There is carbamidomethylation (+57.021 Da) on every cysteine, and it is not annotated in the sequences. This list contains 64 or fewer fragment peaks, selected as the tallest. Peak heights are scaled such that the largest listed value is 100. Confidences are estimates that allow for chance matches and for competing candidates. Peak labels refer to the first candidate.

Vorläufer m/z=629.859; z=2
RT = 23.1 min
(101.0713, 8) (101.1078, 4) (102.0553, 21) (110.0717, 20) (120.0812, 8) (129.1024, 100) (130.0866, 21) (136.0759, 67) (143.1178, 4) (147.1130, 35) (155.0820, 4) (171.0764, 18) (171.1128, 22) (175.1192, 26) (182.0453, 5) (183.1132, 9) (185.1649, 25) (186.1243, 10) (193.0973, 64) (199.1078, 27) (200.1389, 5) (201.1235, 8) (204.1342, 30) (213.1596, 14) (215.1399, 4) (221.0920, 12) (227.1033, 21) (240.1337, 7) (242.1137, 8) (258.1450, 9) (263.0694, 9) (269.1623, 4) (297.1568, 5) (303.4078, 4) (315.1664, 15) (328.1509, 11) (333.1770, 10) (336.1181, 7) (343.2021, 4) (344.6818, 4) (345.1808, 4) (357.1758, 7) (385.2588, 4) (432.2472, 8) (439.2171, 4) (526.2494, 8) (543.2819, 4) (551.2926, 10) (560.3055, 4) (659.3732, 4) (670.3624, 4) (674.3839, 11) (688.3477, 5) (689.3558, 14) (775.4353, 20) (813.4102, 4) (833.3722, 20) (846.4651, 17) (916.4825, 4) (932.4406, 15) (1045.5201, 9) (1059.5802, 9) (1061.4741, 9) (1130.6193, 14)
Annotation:
a1	101.1078
Imm-E	102.0553
y1	175.1192
b2-NH3	183.1132
b2	200.1389
b3-NH3	297.1568
y6	674.3839
y7	775.4353
y8	846.4651
y10	1059.5802
y11	1130.6193
Sequence: KANVATGISIER, good, 90%
Mods: none
Formula: C53H95N17O18
Share of listed intensity explained: 16%
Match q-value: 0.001
Organism: Felis catus
Further peaks fit a co-eluting peptide: TPEVSGYSYEK (2+, m/z 630.30): y1 147.1130, b2 199.1078, b3 328.1509, y3 439.2171, y4 526.2494, y7 833.3722, y8 932.4406, y9 1061.4741

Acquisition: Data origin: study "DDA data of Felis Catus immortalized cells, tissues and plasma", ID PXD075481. The sample is from Felis catus. The sample: material: brain tissue; health: healthy. The proteins had been digested by trypsin. Precursors were fragmented using HCD; instrument: Q Exactive HF.